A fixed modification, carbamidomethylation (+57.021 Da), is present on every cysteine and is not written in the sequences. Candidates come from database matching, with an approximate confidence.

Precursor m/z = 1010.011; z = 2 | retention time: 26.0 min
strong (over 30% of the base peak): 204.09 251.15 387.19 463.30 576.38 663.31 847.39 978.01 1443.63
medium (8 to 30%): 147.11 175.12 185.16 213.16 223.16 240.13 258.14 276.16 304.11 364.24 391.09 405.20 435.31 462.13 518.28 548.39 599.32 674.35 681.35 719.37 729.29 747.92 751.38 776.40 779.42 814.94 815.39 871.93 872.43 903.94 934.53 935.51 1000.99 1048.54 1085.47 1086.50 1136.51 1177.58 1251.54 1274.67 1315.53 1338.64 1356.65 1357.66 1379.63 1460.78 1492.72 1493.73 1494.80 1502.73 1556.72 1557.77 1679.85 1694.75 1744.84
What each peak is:
y1 147.11
a2 185.16
b2 213.16
y2-H2O 258.14
y2 276.16
internal ILH 364.24
y3-H2O 387.19
y3 405.20
a4 435.31
b4 463.30
y4 518.28
a5 548.39
b5 576.38
y5 681.35
b12^2 751.38
y13-CH4SO^2 815.39
y13^2 847.39
y14-CH4SO^2 871.93
b14^2 872.43
y14^2 903.94
b8 934.53
precursor-CH4SO^2 978.01
precursor-H2O^2 1000.99
y8 1085.47
y9-CH4SO 1136.51
y10-CH4SO 1251.54
b11-CH4SO 1274.67
y10 1315.53
y11-CH4SO 1379.63
y11 1443.63
y12-CH4SO 1492.72
y12-CH4SO iso1 1493.73
y12 1556.72
Interpretation: VILHLKDDQM[+15.9949]EYLEEK
Conf.: almost certain, 99%
Elemental formula: C89H143N21O30S
Monoisotopic mass: 2018.0030 Da
Residues whose order the peaks leave open: V1-I2, Q9-E11
Further peaks fit a co-eluting peptide: DCDAPLGIESGKIPNSAM[+15.9949]K [z=2] - b3 391.09, b4 462.13, y6 663.31, y10 1048.54, y11 1177.58, b13 1356.65, y14 1460.78

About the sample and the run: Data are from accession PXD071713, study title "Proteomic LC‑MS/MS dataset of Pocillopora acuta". This one is from Pocillopora acuta. Conditions of this sample: material: whole larvae (pool of 10); time: stage 4 settler. Digestion protease: trypsin. Instrument: Q Exactive HF (fragmentation by HCD).